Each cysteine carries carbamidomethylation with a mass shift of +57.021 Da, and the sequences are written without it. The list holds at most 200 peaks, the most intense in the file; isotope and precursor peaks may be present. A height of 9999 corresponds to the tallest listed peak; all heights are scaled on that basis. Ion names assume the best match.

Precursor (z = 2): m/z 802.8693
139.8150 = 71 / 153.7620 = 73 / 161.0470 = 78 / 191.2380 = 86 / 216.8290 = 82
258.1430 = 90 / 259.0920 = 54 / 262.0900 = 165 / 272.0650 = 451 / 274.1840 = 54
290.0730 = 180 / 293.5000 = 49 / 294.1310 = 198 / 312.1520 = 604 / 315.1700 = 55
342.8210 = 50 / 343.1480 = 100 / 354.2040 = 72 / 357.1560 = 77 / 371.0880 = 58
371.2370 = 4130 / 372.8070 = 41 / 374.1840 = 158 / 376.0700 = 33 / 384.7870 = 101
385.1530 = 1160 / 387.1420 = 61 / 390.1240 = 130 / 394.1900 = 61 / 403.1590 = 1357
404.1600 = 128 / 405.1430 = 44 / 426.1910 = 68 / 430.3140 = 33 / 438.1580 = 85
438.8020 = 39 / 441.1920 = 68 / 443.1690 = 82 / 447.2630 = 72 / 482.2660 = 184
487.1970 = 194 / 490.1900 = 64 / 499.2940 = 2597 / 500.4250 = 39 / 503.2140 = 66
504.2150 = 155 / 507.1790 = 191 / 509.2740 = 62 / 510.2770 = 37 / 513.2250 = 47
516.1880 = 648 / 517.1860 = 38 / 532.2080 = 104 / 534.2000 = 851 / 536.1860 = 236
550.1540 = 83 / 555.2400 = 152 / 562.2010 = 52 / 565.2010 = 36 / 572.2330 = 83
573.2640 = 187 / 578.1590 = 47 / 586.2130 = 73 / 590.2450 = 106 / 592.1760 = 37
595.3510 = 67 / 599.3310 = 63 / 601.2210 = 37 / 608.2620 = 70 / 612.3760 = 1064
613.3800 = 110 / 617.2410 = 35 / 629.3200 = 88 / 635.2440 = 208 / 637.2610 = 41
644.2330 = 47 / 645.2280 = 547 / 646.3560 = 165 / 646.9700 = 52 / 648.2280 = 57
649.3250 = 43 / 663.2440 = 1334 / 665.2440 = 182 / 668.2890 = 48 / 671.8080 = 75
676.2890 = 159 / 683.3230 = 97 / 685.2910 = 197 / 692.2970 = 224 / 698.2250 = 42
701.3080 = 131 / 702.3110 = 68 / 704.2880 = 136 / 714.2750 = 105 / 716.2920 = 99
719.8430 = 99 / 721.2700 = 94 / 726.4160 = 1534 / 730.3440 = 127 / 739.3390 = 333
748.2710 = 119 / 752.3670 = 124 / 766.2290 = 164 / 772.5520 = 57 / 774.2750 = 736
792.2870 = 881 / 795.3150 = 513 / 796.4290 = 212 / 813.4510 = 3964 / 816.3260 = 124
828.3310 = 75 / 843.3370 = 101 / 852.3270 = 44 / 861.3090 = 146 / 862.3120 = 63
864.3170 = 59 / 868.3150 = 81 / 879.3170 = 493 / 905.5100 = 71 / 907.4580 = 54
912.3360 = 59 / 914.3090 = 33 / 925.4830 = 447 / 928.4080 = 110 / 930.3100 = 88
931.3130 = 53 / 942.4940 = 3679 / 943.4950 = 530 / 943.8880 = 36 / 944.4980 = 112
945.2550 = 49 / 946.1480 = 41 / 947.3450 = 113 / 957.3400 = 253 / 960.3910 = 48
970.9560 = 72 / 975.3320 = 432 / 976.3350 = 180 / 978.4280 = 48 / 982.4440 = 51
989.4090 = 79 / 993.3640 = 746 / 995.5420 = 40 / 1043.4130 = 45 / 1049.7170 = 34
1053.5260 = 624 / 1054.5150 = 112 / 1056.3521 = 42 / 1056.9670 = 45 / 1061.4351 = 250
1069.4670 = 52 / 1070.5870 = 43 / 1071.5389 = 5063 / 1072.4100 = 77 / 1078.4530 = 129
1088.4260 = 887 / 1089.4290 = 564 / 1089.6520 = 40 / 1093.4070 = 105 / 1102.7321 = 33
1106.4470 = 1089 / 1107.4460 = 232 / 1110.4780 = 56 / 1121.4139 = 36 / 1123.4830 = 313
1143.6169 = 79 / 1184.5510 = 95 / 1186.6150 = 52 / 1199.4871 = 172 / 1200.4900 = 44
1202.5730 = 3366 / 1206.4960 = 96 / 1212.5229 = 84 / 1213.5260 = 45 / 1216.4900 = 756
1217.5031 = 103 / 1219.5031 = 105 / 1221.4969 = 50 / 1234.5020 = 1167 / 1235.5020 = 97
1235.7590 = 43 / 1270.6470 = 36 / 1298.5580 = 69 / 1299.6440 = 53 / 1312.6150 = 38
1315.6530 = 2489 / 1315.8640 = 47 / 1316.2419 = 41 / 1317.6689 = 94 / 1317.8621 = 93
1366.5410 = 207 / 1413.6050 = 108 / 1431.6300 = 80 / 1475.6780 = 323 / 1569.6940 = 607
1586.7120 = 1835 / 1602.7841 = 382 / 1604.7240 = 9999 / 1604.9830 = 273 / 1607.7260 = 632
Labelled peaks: internal EE (259.0920) | b2-H2O (272.0650) | y2 (274.1840) | b2 (290.0730) | y3-NH3 (354.2040) | y3 (371.2370) | b3-H2O (385.1530) | b3 (403.1590) | b3+i (404.1600) | y4-NH3 (482.2660) | y4 (499.2940) | internal LMEE (503.2140) | b4-H2O (516.1880) | b4 (534.2000) | y5-NH3 (595.3510) | y5 (612.3760) | y5+i (613.3800) | a5 (635.2440) | b5-H2O (645.2280) | y11-H2O²⁺ (649.3250) | b5 (663.2440) | y6 (726.4160) | b6-H2O (774.2750) | b6 (792.2870) | y7-NH3 (796.4290) | y7 (813.4510) | b7-H2O (861.3090) | b7-H2O+i (862.3120) | b7 (879.3170) | y8-NH3 (925.4830) | y8 (942.4940) | y8+i (943.4950) | y8+2i (944.4980) | b8-H2O (975.3320) | b8-H2O+i (976.3350) | b8 (993.3640) | y9-H2O (1053.5260) | y9-NH3 (1054.5150) | y9 (1071.5389) | b9-H2O (1088.4260) | b9-H2O+i (1089.4290) | b9 (1106.4470) | b9+i (1107.4460) | y10-H2O (1184.5510) | y10 (1202.5730) | a10 (1206.4960) | b10-H2O (1216.4900) | b10-H2O+i (1217.5031) | b10 (1234.5020) | b10+i (1235.5020) | y11 (1315.6530) | b12-NH3 (1413.6050) | y12 (1475.6780) | p (1604.7240)
Hits:
* ECLMEESNIQPVR	very high
Theoretical neutral mass: 1603.7334 Da | Matched intensity: 77% | Backbone bonds with an ion: 11 of 12 | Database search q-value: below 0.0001 | Protein match: Serine/threonine-protein phosphatase (PDIGIT_LOCUS753, A0A9W4XPE8) | Residues: 48-60 | Organism: Periconia digitata | Precursor neutral mass: 1603.724 Da | Residues whose order the peaks leave open: V12-R13

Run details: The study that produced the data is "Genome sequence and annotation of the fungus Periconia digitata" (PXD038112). The sample was taken from Periconia digitata. Sample conditions: strain: Y3 (CNCM I-4278); material: mycelium. The enzyme used for digestion was trypsin. The mass spectrometer was timsTOF Pro.